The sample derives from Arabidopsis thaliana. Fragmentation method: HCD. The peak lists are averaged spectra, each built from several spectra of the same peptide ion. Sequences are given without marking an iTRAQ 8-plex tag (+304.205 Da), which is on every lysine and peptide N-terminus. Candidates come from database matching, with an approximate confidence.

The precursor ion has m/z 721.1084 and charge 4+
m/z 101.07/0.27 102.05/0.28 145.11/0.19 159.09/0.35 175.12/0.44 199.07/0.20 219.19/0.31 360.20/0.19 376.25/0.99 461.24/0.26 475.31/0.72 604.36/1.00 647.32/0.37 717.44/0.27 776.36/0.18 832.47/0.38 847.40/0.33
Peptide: AVELDTESDGSQIQSGLAEWTGQR
Match confidence: 0.90
Modifications: only the fixed ones
Intensity explained: 90%
Bond coverage: 11 of 23
Protein's organism: Arabidopsis thaliana
Order not fixed by the main ion series: T6-L17, G22-Q23
Assigned peaks:
imm(Q) 101.07
imm(E) 102.05
imm(W) 159.09
y(1) 175.12
y(3) 360.20
b(1) 376.25
y(4) 461.24
b(2) 475.31
b(3) 604.36
y(5) 647.32
b(4) 717.44
y(6) 776.36
b(5) 832.47
y(7) 847.40